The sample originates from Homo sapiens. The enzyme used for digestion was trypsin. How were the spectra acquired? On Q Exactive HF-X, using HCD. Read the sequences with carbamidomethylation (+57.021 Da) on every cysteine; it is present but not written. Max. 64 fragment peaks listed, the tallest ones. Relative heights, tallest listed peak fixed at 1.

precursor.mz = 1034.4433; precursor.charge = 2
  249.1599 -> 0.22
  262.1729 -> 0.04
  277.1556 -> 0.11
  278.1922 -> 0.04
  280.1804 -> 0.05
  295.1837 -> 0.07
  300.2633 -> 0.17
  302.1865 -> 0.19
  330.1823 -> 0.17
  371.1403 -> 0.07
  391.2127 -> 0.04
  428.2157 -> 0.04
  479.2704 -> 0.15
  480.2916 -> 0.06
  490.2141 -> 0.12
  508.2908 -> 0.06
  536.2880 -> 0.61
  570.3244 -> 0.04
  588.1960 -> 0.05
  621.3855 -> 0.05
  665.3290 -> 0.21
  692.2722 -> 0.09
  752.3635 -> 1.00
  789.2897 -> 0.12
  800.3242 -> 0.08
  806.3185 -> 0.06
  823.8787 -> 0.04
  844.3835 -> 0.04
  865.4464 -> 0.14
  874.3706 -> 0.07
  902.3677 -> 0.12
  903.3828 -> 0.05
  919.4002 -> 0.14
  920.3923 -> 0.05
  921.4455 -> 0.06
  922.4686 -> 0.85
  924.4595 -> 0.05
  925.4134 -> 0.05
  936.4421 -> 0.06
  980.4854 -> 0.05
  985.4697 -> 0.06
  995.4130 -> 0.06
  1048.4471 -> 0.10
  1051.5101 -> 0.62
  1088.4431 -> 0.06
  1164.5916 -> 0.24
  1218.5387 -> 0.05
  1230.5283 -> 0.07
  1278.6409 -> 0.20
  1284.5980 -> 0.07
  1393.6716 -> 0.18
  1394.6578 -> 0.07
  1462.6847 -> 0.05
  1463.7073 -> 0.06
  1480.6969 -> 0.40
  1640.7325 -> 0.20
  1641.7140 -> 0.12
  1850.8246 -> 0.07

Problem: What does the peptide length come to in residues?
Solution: Peptide length = 18 residues.

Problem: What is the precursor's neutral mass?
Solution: Computed: 2066.872 Da. Method: (m/z − 1.00728) × 2.

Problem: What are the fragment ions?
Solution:
y2+: 295.1837
y4+: 479.2704
y5+: 536.2880
y6+: 665.3290
y7+: 752.3635
y8+: 865.4464
y9+: 922.4686
y10+: 1051.5101
y11+: 1164.5916
y12+: 1278.6409
y13+: 1393.6716
y14+: 1480.6969
y15+: 1640.7325
b4+: 588.1960
y14-H2O+: 1462.6847
b3-H3PO4+: 330.1823
b4-H3PO4+: 490.2141
b6-H3PO4+: 692.2722
b7-H3PO4+: 806.3185
b8-H3PO4+: 919.4002
b9-H3PO4+: 1048.4471
b11-H3PO4+: 1218.5387

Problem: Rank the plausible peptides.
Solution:
* FS[Phospho]LCSDNLEGISEGPSNR[Label:13C(6)]	0.99

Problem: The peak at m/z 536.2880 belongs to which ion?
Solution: Assignment for m/z 536.2880: y5+, i.e. the last 5 residues (GPSNR), charge 1+.

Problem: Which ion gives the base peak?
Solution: Ion: y7+. m/z: 752.3635. Corresponds to the last 7 residues (SEGPSNR), charge 1+.